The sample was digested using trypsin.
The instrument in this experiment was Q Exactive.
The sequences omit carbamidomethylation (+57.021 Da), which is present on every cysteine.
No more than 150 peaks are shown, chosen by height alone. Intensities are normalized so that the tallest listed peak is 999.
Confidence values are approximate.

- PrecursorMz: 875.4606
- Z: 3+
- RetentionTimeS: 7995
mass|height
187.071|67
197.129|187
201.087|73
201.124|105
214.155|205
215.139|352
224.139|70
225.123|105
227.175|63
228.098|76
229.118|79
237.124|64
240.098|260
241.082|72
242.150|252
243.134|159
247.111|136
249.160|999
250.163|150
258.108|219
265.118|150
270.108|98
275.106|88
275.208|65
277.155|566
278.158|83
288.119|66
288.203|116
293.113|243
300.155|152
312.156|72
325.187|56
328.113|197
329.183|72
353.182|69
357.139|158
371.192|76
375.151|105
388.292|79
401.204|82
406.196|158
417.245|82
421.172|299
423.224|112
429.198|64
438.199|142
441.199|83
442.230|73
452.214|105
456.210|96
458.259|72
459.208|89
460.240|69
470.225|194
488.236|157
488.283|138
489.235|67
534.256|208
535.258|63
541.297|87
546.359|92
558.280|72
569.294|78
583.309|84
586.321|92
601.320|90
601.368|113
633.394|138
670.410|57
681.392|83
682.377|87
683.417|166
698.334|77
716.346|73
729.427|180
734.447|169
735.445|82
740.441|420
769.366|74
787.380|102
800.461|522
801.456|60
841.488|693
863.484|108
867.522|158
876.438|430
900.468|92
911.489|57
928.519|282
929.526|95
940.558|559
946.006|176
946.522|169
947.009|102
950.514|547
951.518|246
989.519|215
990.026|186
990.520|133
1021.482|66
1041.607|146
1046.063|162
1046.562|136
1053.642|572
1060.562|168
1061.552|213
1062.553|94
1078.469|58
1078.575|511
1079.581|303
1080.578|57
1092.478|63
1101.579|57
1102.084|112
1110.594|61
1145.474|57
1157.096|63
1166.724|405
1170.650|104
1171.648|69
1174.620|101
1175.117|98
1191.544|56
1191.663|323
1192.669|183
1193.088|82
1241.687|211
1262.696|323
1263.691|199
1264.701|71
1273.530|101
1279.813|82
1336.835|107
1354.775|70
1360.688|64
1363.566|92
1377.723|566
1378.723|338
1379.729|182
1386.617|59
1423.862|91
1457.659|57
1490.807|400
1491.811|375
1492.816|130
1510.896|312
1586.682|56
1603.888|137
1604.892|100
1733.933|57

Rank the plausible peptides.
  IYEQLSGTEILDAIQSETSGTLKK, 99%

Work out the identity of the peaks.
a2 at 249.16; b2 at 277.16; y13 at 1377.72; y9 at 950.51; y10 at 1078.58; y14 at 1490.81; y14 M+1 at 1491.81; y13 M+1 at 1378.72; y11 at 1191.66; y12 at 1262.70; y10 M+1 at 1079.58; int YEQ at 421.17; y9 M+1 at 951.52; y19++ at 989.52; y10-NH3 at 1061.55; b4 at 534.26; y12 M+1 at 1263.69; y19++ M+1 at 990.03; y11 M+1 at 1192.67; y13 M+2 at 1379.73; y18++ at 946.01; y7 at 734.45; y10-H2O at 1060.56; y20++ at 1046.06; b3 at 406.20; int LDA at 300.16; a2 M+1 at 250.16; y6 at 633.39; y15 at 1603.89; y20++ M+1 at 1046.56; y19++ M+2 at 990.52; y14 M+2 at 1492.82; y21-NH3++ M+1 at 1102.08; y8 at 863.48; int SGTE at 375.15; y22++ at 1174.62; y15 M+1 at 1604.89; int GTE-H2O at 270.11; y22++ M+1 at 1175.12; y10-NH3 M+1 at 1062.55; y5 at 546.36; b2 M+1 at 278.16; int GTEI at 401.20; y7 M+1 at 735.45; y3 at 388.29; int EQL at 371.19; int QLS at 329.18; y12 M+2 at 1264.70; int EQL-H2O at 353.18; int GTE at 288.12; b9 at 1021.48; y2 at 275.21; y13-NH3 at 1360.69; b4 M+1 at 535.26; y21-NH3++ at 1101.58; y10 M+2 at 1080.58

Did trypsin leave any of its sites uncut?
The number of missed sites is 1: after K23.

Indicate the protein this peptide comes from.
Annexin (anxa13, A0A8P4GHC2), residues 263 to 286; the same sequence is also encoded elsewhere (other genes: 1).

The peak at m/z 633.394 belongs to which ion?
Assignment for m/z 633.394: y6, i.e. the last 6 residues (SGTLKK), charge 1+.